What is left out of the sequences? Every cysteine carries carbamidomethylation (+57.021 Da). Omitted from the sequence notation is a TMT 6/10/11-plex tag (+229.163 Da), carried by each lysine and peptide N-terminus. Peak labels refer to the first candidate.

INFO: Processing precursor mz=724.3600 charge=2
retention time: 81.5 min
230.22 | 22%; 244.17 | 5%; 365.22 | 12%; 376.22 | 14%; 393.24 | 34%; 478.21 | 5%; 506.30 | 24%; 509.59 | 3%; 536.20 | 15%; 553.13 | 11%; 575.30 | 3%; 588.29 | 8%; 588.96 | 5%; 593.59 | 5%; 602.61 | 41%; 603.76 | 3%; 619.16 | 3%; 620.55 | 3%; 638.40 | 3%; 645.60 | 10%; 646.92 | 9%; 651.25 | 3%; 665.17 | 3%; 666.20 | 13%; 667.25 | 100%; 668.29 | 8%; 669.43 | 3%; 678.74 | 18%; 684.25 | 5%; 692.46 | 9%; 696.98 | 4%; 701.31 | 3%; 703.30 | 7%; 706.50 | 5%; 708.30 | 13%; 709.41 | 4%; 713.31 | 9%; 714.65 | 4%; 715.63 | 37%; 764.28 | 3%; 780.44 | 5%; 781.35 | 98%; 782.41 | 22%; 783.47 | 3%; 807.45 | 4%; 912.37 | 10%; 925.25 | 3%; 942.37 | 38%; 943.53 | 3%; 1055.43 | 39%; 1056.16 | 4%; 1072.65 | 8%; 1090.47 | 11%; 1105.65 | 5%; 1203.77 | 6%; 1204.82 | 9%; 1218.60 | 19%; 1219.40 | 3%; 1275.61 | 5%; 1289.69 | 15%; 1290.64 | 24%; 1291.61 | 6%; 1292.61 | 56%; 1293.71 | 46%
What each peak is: 376.22 y1 +K | 536.20 y2 +C | 667.25 y3 +M | 942.37 y5 +CD | 1055.43 y6 +L | 393.24 b1 +Y | 506.30 b2 +L | 666.20 b3 +C | 781.35 b4 +D | 912.37 b5 +M | 925.25 y5-NH3 | 365.22 a1 | 478.21 a2 | 638.40 a3 | 715.63 p-H2O++ | 668.29 y3 isotope | 943.53 y5 isotope
Ranked matches:
1. YLCDMCK | confident
Modifications: only the fixed ones; Explained intensity: 49%; Bond coverage: 6 of 6; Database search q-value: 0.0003; Protein match: non-specific serine/threonine protein kinase (PAPYR_7445, A0ABQ8UD33); Residues: 474-480; Taxon: Paratrimastix pyriformis; Order taken from the database: none

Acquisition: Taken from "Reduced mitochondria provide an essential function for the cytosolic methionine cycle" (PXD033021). Species of origin: Paratrimastix pyriformis. Experimental condition: material: cells; tmt channels: differential centrifugation subcellular fractions (LOPIT). Digestion was done with trypsin. Mass spectrometer: Orbitrap Fusion. Fragmentation method: CID. MS2 resolution: low (0.5 m/z tolerance).